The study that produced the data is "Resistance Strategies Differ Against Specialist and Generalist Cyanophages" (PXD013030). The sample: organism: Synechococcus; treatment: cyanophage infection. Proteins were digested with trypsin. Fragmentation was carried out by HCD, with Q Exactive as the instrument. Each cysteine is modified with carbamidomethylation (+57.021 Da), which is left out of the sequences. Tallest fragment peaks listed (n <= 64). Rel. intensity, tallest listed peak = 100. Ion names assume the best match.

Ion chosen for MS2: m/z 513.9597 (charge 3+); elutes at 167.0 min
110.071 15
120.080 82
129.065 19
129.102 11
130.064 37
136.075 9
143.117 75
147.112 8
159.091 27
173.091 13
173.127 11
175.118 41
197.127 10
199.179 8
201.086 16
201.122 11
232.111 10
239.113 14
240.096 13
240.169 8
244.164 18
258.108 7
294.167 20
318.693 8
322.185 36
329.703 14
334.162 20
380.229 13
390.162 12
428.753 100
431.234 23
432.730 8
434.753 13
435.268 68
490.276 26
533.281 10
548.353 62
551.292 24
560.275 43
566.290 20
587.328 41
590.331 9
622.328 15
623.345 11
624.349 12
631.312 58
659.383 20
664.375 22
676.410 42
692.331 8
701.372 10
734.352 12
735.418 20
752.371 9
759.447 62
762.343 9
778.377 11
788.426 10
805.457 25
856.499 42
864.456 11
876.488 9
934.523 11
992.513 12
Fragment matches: y1 = 175.118, y5 = 676.410, y6 = 805.457, y7 = 876.488, b5 = 551.292, b6 = 664.375, b7 = 735.418, b8 = 864.456, b8++ = 432.730, y5-NH3 = 659.383, y6-NH3 = 788.426, b5-H2O = 533.281, imm. H = 110.071
Likeliest peptide: IQHTALAEKLLM[Oxidation]R - 0.75
Observed mass: 1538.857 Da